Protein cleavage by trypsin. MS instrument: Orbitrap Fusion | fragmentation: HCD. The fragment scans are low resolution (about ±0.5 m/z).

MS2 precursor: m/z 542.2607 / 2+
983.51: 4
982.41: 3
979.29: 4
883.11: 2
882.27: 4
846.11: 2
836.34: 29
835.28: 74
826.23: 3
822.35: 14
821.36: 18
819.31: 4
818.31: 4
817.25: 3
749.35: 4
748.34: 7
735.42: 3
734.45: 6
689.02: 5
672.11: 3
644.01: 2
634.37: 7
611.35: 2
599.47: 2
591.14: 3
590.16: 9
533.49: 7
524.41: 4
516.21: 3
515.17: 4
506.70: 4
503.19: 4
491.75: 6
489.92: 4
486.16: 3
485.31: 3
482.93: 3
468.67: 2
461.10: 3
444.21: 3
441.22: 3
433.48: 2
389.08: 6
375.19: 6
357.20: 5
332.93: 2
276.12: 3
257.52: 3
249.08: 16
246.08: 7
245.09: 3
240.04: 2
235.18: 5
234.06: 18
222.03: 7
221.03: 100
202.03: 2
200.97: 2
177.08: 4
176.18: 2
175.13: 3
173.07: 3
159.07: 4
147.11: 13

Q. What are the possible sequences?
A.
1) TFSNMQEVK, 0.99

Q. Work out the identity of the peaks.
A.
ion	m/z
a2	221.03
y7	835.28
y7 isotope	836.34
b7-NH3	821.36
b2	249.08
y1	147.11
y5	634.37
y2	246.08
y6	748.34
y3	375.19
y3-H2O	357.20
y4	503.19
y6 isotope	749.35
y7-NH3	818.31
y8	982.41
y4-H2O	485.31